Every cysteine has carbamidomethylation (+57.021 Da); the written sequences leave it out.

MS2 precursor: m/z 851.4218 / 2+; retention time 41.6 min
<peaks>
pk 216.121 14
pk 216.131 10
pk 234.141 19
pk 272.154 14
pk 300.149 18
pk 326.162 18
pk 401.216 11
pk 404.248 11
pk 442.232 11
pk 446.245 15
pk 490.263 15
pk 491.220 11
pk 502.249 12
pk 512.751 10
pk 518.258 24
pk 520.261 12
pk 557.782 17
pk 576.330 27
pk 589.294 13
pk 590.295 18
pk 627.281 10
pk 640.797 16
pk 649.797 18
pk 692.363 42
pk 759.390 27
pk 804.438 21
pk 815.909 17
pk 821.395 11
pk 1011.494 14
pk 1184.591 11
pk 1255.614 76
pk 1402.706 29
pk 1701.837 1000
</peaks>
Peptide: ADIFAAGDHIDATAVSK (0.99)
Modified residues: none; Elemental formula: C74H116N20O26; Mass error: -4.6 ppm; Intensity explained: 86%; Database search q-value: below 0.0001; Neutral mass: 1700.829 Da; Residues the ladder does not order: D2-I3, G7-H9, A12-T13, A14-V15, S16-K17
Fragment assignments:
216.13,y2-H2O
234.14,y2
272.15,a3
300.15,b3
404.25,y4
490.26,a5
518.26,b5
520.26,y10-NH3++
576.33,y6
589.29,b6
640.80,b13-H2O++
649.80,b13++
804.44,y8
815.91,y16++
1011.49,b10
1184.59,y12
1255.61,y13
1402.71,y14
1701.84,precursor

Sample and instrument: Digest: trypsin.